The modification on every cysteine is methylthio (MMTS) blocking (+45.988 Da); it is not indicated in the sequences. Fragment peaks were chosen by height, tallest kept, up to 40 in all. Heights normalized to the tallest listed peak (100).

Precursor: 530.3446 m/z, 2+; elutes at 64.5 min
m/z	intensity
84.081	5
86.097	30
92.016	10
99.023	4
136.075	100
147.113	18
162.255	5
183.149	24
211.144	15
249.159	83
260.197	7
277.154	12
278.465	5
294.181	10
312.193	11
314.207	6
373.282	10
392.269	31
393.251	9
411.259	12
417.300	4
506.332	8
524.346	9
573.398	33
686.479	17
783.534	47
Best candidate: YLPLTVLLK
ID confidence: almost certain
Modified residues: none; Elemental formula: C53H90N10O12; Monoisotopic mass: 1058.6740 Da; Precursor mass error: +0.6 ppm; Backbone bonds with an ion: 6 of 8; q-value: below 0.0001; Precursor neutral mass: 1058.675 Da; Residues the ladder does not order: Y1-L2, T5-V6
Annotated peaks: Y immonium (136.075) | a2 (249.159) | y7 (783.534) | y5 (573.398) | y7++ (392.269) | L/I immonium (86.097) | internal LP-CO (183.149) | y1 (147.113) | y6 (686.479) | internal LP (211.144) | internal PLTV (411.259) | b2 (277.154) | internal PLT (312.193) | y3 (373.282) | internal PLT-H2O (294.181) | internal PLTVL (524.346) | y2 (260.197) | internal LTV (314.207) | K-NH3 immonium (84.081)

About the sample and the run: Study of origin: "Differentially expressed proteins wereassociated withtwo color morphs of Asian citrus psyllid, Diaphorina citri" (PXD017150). The biological source of the sample is Diaphorina citri. Peptides were produced with trypsin as the protease. Instrument for these spectra: Q Exactive.